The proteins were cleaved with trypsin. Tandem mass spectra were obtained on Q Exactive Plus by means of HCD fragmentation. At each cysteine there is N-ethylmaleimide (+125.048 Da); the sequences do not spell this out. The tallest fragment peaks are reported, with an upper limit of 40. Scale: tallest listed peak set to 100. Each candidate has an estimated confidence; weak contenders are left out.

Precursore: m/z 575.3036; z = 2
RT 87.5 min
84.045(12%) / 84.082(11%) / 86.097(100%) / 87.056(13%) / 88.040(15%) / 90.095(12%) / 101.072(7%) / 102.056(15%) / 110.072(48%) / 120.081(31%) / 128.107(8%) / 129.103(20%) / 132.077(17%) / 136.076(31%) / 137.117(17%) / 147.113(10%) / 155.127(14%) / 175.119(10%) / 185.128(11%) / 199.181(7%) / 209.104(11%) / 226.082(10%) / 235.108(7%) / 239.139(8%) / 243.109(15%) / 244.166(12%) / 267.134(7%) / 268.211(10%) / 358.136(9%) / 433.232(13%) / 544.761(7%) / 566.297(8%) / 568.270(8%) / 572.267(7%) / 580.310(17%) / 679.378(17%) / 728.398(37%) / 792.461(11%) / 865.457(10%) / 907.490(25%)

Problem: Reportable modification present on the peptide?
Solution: No, nothing to report.

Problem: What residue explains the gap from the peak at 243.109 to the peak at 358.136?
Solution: gap=115.027; residue=aspartate (D); residue mass=115.027

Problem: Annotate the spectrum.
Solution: 84.05 is E-18 immonium, 86.10 is L/I immonium, 87.06 is a(1), 88.04 is D immonium, 101.07 is Q immonium, 102.06 is E immonium, 136.08 is Y immonium, 175.12 is y(1), 226.08 is b(2)-17, 243.11 is b(2), 358.14 is b(3), 566.30 is precursor-18^2+, 580.31 is y(4), 679.38 is y(5), 792.46 is y(6), 907.49 is y(7)

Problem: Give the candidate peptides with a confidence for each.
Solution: NQDLVEYLR
Confidence: good, 90%
Competing matches: none found